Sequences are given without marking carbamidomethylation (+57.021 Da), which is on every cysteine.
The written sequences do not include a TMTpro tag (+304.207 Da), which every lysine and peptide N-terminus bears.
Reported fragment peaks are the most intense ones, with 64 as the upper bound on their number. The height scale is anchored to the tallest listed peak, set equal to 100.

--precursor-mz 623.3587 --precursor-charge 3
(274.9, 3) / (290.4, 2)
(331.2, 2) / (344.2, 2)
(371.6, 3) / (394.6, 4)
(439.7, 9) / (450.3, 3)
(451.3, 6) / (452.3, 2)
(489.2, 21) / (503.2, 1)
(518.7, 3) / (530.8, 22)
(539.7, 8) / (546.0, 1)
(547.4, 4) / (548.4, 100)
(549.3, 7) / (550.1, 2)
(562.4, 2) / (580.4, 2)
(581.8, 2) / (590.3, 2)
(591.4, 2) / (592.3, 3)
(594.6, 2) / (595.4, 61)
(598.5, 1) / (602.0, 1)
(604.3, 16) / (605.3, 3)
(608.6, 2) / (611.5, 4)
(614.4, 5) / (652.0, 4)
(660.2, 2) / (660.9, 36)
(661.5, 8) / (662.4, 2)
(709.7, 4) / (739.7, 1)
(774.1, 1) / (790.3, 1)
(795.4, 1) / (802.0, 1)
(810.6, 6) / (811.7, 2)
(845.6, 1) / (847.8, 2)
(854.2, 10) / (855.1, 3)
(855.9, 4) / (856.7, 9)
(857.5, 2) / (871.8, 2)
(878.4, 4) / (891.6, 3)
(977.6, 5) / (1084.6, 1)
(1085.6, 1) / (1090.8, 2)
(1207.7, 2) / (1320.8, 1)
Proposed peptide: SAESQAVTELPK
Assignment confidence: near certain
Modifications: only the fixed ones
Formula: C69[13C]14H140N16[15N]4O27
Cleavages seen: 8 of 11
Organism: Homo sapiens
Neutral mass: 1867.054 Da
What each peak is: 274.9 = y2^2+, 439.7 = b6^2+, 451.3 = y1, 452.3 = y1 M+1, 489.2 = b7^2+, 530.8 = b8-18^2+, 539.7 = b8^2+, 548.4 = y2, 549.3 = y2 M+1, 592.3 = b3, 595.4 = y8^2+, 604.3 = b9^2+, 652.0 = b10-18^2+, 660.9 = b10^2+, 661.5 = y3, 662.4 = y3 M+1, 709.7 = b11^2+, 878.4 = b6, 891.6 = y5, 977.6 = b7

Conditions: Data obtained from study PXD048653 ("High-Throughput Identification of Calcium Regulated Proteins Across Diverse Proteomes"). The origin of the sample is Homo sapiens. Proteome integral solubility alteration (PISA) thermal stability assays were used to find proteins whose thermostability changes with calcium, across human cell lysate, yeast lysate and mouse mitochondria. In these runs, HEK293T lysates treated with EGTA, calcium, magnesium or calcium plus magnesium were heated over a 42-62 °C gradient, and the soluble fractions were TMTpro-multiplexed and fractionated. HEK293T lysate mixed with EGTA, CaCl2, MgCl2 or both, heated 42-62 °C, soluble fraction collected; reduced, alkylated, SP3 cleanup, LysC/trypsin digestion, TMTpro labelling, fractionation; Orbitrap Eclipse LC-MS/MS. Sample details: strain: HEK293T; material: cell lysate, soluble fraction after heating; treatment: thermal gradient 42-62 °C (PISA); fraction: 2. Digestion enzyme: trypsin. Measured on Orbitrap Eclipse (CID). The fragment scans are low resolution (about ±0.5 m/z).